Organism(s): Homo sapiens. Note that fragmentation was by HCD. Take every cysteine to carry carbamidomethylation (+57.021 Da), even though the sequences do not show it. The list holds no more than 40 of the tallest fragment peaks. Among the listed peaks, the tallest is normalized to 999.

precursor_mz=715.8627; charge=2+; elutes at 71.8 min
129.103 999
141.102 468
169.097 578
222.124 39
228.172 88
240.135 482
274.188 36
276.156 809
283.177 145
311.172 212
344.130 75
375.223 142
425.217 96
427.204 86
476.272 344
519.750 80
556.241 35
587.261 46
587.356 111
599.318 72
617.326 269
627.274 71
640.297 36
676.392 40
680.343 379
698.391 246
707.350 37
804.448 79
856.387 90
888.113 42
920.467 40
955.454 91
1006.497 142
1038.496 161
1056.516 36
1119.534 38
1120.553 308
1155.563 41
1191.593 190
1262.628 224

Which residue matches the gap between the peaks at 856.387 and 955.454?
The peaks are 99.067 apart, matching valine (V) with residue mass 99.068.

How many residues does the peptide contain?
It contains 14 residues.

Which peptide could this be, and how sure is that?
APAANSDQTVTVKE
Reliability: confident

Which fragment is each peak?
ion	m/z
y(2)	276.16
b(2)	169.10
b(3)	240.14
a(2)	141.10
y(13) 2+	680.34
y(4)	476.27
y(10)	1120.55
y(12)	1262.63
b(4)	311.17
y(11)	1191.59
b(11)-H2O	1038.50
a(4)	283.18
y(3)	375.22
y(9)	1006.50
b(5)	425.22
b(10)	955.45
b(9)	856.39
int. VK	228.17
y(7)	804.45
b(7)	627.27
b(12)	1155.56
y(6)	676.39
b(3)-H2O	222.12
parent-NH3 2+	707.35
b(11)	1056.52
int. PAANSD	556.24

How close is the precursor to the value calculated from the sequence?
Taking 715.8597 as the calculated m/z, the error equals +4.2 ppm.

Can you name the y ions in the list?
y2, y3, y4, y6, y7, y9, y10, y11, y12 and y13.

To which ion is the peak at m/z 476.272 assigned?
Ion y(4) is the peak at m/z 476.272: the last 4 residues (TVKE), charge 1+.

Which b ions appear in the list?
b2, b3, b4, b5, b7, b9, b10, b11 and b12.